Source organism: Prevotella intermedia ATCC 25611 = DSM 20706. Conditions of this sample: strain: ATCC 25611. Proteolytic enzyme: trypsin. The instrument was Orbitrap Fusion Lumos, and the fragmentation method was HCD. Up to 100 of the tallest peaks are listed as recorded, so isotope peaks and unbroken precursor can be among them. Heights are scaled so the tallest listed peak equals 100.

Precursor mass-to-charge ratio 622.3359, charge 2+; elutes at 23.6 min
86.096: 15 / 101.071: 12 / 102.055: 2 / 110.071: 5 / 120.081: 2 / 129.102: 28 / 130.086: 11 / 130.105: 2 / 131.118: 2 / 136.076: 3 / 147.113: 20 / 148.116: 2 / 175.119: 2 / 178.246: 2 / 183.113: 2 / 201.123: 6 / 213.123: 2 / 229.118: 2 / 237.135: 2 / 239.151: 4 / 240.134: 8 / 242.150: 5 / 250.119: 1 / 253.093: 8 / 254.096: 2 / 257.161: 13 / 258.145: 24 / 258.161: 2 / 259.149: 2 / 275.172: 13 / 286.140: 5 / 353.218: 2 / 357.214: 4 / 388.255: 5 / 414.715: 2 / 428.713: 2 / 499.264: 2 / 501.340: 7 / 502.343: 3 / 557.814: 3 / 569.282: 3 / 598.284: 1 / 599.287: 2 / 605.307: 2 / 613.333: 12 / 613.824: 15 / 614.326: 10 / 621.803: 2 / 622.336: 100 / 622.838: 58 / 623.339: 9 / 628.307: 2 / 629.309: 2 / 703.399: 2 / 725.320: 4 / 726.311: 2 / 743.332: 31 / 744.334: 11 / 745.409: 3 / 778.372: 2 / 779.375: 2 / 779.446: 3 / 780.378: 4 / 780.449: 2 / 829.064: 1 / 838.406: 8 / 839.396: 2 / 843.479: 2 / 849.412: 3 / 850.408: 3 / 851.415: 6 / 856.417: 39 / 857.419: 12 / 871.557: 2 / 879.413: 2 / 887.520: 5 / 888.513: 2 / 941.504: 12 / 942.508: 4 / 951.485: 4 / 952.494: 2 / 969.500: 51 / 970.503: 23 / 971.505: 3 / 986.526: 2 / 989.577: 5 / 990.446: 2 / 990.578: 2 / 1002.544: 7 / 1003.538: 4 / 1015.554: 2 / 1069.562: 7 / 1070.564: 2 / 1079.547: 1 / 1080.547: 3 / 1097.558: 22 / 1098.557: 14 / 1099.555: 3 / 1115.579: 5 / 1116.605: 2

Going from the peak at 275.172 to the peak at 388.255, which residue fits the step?
The gap is 113.083, which matches leucine or isoleucine (L/I), residue mass 113.084.

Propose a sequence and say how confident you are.
EVNREDLLQK
Reliability: confident
Close rivals: none close

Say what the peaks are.
p++ 622.336
p++ iso1 622.838
b8 969.500
b7 856.417
b6 743.332
y1-H2O 129.102
y2-NH3 258.145
b8 iso1 970.503
b9 1097.558
y1 147.113
imm(L/I) 86.096
p-NH3++ 613.824
b9 iso1 1098.557
y2 275.172
y2-H2O 257.161
p-H2O++ 613.333
b7 iso1 857.419
a8 941.504
imm(Q) 101.071
b6 iso1 744.334
y1-NH3 130.086
p-NH3++ iso1 614.326
p++ iso2 623.339
b7-H2O 838.406
y4 501.340
a9 1069.562
a2 201.123
y3 388.255
int LQ 242.150
b8-H2O 951.485
b6-H2O 725.320
a8 iso1 942.508
y9++ 557.814
b9 iso2 1099.555
y6 745.409
y4 iso1 502.343
b8 iso2 971.505
b8-H2O iso1 952.494
a1 102.055
a9 iso1 1070.564
b2 229.118
y1-H2O iso1 130.105
b7-NH3 839.396
y2-H2O iso1 258.161
b7++ 428.713
b5 628.307
y8 1015.554
b4 499.264
b6-NH3 726.311
y1 iso1 148.116
y2-NH3 iso1 259.149
b5 iso1 629.309
b9-H2O 1079.547
Likely co-fragmented peptide: KIDALLADKEK, charge 2, m/z 622.37; its peaks: b3 357.214, y6 703.399, y8 887.520, y9 1002.544